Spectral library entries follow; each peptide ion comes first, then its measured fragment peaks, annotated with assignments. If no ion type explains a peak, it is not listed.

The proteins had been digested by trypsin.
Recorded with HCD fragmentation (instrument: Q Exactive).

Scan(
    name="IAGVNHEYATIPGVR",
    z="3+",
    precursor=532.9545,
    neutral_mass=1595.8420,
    mass_to_charge=[110.071, 136.075, 157.133, 158.091, 175.118, 185.128, 214.633, 242.149, 252.108, 341.216, 381.152, 408.197, 411.233, 428.259, 541.342, 571.799, 628.819, 642.390, 697.861, 698.360, 706.864, 713.428, 721.358, 733.378, 733.872, 742.382, 876.489, 884.426, 955.458, 1005.531, 1038.494, 1056.503, 1142.589],
    ab=[6, 7, 37, 3, 13, 23, 22, 4, 5, 5, 3, 5, 10, 100, 8, 13, 8, 19, 7, 9, 58, 18, 5, 9, 16, 72, 28, 3, 5, 19, 22, 12, 5],
    label=["H immonium", "Y immonium", "a_2", "y_1-NH3", "y_1", "b_2", "y_4++", "b_3", "internal-NH", "b_4", "internal-NHE", "internal-GVNH", "y_4-NH3", "y_4", "y_5", "y_10++", "y_11++", "y_6", "y_13-H2O++", "y_13-H2O++ M+1", "y_13++", "y_7", "b_7", "y_14-H2O++", "y_14-NH3++", "y_14++", "y_8", "b_8", "b_9", "y_9", "b_10-H2O", "b_10", "y_10"]
)
Est. probability: 99%

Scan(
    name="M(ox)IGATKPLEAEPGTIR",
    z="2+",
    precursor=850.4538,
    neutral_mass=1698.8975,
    mass_to_charge=[175.118, 230.112, 233.130, 261.126, 318.146, 389.181, 426.235, 472.219, 490.232, 543.323, 618.329, 720.396, 743.404, 818.454, 841.445, 1082.578, 1157.591, 1210.681, 1311.711, 1439.772],
    ab=[11, 8, 10, 11, 12, 10, 6, 7, 12, 24, 9, 12, 6, 100, 17, 91, 6, 11, 8, 7],
    label=["y_1", "internal-GAT", "a_2", "b_2", "b_3", "b_4", "b_5-CH4SO", "b_5-H2O", "b_5", "y_5", "b_6", "y_14++", "y_7", "precursor-CH4SO++", "precursor-H2O++", "y_10", "b_11", "y_11", "y_12", "y_14"]
)
Est. probability: 99%

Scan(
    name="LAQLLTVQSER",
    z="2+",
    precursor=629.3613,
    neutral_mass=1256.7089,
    mass_to_charge=[101.071, 157.133, 175.118, 185.128, 199.179, 200.102, 214.154, 227.175, 242.149, 285.192, 304.159, 313.185, 355.231, 391.192, 398.275, 409.243, 416.727, 426.269, 501.239, 502.222, 511.359, 519.246, 528.293, 537.293, 539.353, 618.318, 620.352, 622.387, 702.339, 719.364, 814.440, 815.428, 832.448, 927.529, 945.532, 1056.570, 1073.590, 1144.619],
    ab=[45, 15, 8, 20, 2, 13, 8, 5, 10, 3, 3, 69, 5, 15, 8, 2, 2, 24, 3, 3, 4, 25, 36, 3, 6, 30, 2, 2, 2, 100, 4, 3, 86, 3, 51, 5, 13, 4],
    label=["Q immonium", "a_2", "y_1", "b_2", "internal-LL-CO", "internal-AQ", "internal-QL-CO", "internal-LL", "internal-QL", "a_3", "y_2", "b_3", "internal-QLL", "y_3", "a_4", "b_4-NH3", "y_7++", "b_4", "y_4-H2O", "y_4-NH3", "a_5", "y_4", "y_9-H2O++", "y_9++", "b_5", "y_5", "precursor-H2O++", "b_6-H2O", "y_6-NH3", "y_6", "y_7-H2O", "y_7-NH3", "y_7", "y_8-H2O", "y_8", "y_9-NH3", "y_9", "y_10"]
)
Est. probability: 99%

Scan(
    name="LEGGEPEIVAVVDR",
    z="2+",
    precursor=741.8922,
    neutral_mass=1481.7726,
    mass_to_charge=[175.118, 215.138, 243.133, 244.092, 300.155, 329.181, 357.177, 373.134, 389.214, 458.223, 486.215, 499.287, 559.319, 658.387, 771.469, 997.564, 1240.647],
    ab=[28, 28, 30, 15, 9, 6, 9, 15, 9, 12, 11, 27, 15, 16, 8, 100, 24],
    label=["y_1", "a_2", "b_2", "internal-EGG", "b_3", "a_4", "b_4", "internal-EGGE", "y_3", "a_5", "b_5", "y_9++", "y_5", "y_6", "y_7", "y_9", "y_12"]
)
Est. probability: 99%